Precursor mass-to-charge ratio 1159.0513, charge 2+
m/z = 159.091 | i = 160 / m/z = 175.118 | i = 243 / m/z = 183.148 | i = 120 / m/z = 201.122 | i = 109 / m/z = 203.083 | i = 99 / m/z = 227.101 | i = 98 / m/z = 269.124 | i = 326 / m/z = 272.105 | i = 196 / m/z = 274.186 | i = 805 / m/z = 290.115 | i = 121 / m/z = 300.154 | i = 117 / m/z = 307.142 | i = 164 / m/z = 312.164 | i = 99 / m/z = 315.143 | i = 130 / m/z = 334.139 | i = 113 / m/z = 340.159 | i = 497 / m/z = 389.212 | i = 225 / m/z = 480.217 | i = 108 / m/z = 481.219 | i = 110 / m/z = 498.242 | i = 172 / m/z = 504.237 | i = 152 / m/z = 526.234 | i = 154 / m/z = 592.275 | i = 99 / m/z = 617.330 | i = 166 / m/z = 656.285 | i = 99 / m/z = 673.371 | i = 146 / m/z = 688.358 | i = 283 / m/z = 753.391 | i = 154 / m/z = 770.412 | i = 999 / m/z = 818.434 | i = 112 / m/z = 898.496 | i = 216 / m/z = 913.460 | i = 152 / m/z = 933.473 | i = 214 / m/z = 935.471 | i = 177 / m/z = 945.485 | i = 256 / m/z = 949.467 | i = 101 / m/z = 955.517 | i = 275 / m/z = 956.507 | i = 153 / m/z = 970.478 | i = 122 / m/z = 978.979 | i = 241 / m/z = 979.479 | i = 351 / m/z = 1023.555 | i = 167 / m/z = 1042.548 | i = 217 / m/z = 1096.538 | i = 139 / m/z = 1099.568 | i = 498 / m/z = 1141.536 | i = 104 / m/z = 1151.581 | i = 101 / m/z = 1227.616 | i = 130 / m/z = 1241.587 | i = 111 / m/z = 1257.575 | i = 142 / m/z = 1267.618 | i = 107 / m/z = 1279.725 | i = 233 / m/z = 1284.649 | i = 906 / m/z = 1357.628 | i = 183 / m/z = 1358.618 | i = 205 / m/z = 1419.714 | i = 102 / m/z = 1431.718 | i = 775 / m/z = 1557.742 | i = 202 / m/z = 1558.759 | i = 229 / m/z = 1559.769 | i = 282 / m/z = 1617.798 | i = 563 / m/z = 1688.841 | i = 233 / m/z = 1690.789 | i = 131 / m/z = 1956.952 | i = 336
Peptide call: AMSAPGNAWFGQGSGPIALDDVR
Estimated probability: 99%
Modifications: none
Molecular formula: C101H153N29O32S
Monoisotopic mass: 2316.0957 Da
Mass error: -3.3 ppm
Bond coverage: 17 of 22
Source protein: Scavenger receptor cysteine-rich domain-containing protein DMBT1 (DMBT1, Q9UGM3)
Position in protein: 148-170
Neutral mass: 2316.088 Da
Order taken from the database: A1-M2, P5-N7, P16-I17, A18-L19
Peak annotations: 159.091: imm. W, 175.118: y1, 203.083: b2, 269.124: int PGN, 272.105: b3-H2O, 274.186: y2, 290.115: b3, 300.154: int ALD, 340.159: int APGN, 389.212: y3, 504.237: y4, 526.234: int PGNAW, 688.358: y6, 898.496: y8, 955.517: y9, 978.979: y19 2+, 979.479: y19 2+ iso1, 1042.548: y10, 1099.568: y11, 1227.616: y12, 1267.618: y13-NH3, 1284.649: y13, 1431.718: y14, 1617.798: y15, 1688.841: y16, 1956.952: y19

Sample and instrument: Derived from Homo sapiens. Conditions of this sample: material: saliva. Digestion protease: trypsin. Instrument: Q Exactive; fragmentation: HCD.